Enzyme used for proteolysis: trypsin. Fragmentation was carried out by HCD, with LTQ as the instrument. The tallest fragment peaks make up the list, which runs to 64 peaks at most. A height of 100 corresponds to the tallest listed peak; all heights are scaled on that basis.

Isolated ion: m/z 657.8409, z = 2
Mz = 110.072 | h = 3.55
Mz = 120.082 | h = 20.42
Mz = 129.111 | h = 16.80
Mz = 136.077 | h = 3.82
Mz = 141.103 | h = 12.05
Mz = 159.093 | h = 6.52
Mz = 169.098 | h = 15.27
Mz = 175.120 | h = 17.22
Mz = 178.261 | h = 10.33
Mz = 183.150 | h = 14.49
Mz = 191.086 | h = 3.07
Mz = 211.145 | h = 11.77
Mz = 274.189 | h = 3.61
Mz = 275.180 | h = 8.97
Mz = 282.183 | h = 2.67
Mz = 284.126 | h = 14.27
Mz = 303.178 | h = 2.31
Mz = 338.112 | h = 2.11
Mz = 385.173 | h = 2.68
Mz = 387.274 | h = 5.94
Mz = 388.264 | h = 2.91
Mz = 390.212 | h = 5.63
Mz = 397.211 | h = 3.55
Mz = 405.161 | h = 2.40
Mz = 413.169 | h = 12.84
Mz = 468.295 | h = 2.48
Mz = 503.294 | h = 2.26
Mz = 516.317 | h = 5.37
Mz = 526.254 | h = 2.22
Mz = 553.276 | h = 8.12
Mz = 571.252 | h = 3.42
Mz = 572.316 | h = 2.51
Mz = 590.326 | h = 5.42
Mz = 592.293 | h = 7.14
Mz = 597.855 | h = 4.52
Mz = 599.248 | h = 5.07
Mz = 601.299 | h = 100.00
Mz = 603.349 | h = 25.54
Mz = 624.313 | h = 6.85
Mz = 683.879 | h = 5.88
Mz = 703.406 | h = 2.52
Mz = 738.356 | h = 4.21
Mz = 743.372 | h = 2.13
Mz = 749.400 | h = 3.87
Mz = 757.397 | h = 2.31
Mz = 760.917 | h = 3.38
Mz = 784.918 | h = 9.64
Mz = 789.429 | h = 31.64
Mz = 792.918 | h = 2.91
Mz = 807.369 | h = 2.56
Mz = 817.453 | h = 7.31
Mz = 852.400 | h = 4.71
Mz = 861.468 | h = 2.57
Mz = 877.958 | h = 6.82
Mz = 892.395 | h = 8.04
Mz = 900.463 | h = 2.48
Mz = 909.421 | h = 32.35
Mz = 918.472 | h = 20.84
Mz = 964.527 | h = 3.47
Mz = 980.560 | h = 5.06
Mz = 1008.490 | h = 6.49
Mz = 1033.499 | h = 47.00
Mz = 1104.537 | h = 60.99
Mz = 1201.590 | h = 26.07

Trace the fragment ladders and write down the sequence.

The precursor ion (m/z 657.8409, charge 2+) has a neutral mass of 1313.667 Da.

From the C-terminus, the y series, with water plus one proton (19.018) as its origin:
y1 175.120: +156.102 = R
y2 274.189: +99.069 = V
y3 387.274: +113.085 = L/I
y4 516.317: +129.043 = E
y5 603.349: +87.032 = S
y6 789.429: +186.080 = W
y7 918.472: +129.043 = E
y8 1033.499: +115.027 = D
y9 1104.537: +71.038 = A
y10 1201.590: +97.053 = P
Between the last y ion and the whole peptide (MH+): 113.08 = L/I

b series read N-terminus first; origin at a proton (1.007):
b2 211.145: +210.138 = possibly L/I + P (order not shown)
b3 282.183: +71.038 = A
b4 397.211: +115.028 = D
b5 526.254: +129.043 = E

IPADEWSELVR is the matched peptide, and its calculated mass is 1313.662 Da. Caveat: nothing in these steps tells L from I.

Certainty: 99%
Interpreted peaks:
- 141.103: int(PA-CO)
- 159.093: imm W
- 169.098: int(PA)
- 175.120: y1
- 183.150: a2
- 211.145: b2
- 274.189: y2
- 282.183: b3
- 284.126: int(PAD)
- 387.274: y3
- 397.211: b4
- 413.169: int(PADE)
- 516.317: y4
- 526.254: b5
- 592.293: y10-H2O(2+)
- 599.248: int(PADEW)
- 601.299: y10(2+)
- 603.349: y5
- 789.429: y6
- 900.463: y7-H2O
- 918.472: y7
- 1033.499: y8
- 1104.537: y9
- 1201.590: y10